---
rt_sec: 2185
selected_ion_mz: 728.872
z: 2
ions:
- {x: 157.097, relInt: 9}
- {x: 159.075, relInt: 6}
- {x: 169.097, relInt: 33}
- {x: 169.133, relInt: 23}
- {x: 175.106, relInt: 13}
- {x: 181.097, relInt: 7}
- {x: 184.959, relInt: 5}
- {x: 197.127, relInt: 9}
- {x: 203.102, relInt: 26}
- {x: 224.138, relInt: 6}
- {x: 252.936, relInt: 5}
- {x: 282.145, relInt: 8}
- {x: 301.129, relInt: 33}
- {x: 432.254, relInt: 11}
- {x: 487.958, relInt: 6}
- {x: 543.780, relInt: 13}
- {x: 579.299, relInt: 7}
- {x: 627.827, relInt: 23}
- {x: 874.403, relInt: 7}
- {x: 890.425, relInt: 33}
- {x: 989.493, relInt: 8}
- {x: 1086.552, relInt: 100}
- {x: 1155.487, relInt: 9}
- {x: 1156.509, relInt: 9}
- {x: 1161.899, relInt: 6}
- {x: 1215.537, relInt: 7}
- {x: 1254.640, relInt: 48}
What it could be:
* TTPAPVNQTDREK - high
Modified residues: none | Elemental formula: C60H101N19O23 | Monoisotopic mass: 1455.7318 Da | Explained intensity: 75% | Source protein: Neuron navigator 1 (NAV1, Q8NEY1) | Residues: 726-738 | Precursor neutral mass: 1455.729 Da
Assigned peaks: 169.097 [internal PA] | 169.133 [internal PV-CO] | 175.106 [a(2)] | 197.127 [internal PV] | 203.102 [b(2)] | 282.145 [b(3)-H2O] | 432.254 [y(3)] | 543.780 [y(9)(2+)] | 579.299 [y(10)(2+)] | 627.827 [y(11)(2+)] | 890.425 [y(7)] | 989.493 [y(8)] | 1086.552 [y(9)] | 1254.640 [y(11)]

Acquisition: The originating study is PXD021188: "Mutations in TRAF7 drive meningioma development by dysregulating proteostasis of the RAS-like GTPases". The biological source of the sample is Homo sapiens. Recorded for this sample: material: primary meningeal cells; extract: tryptic digest, total proteome. Cleaved with trypsin. Source instrument: Q Exactive HF.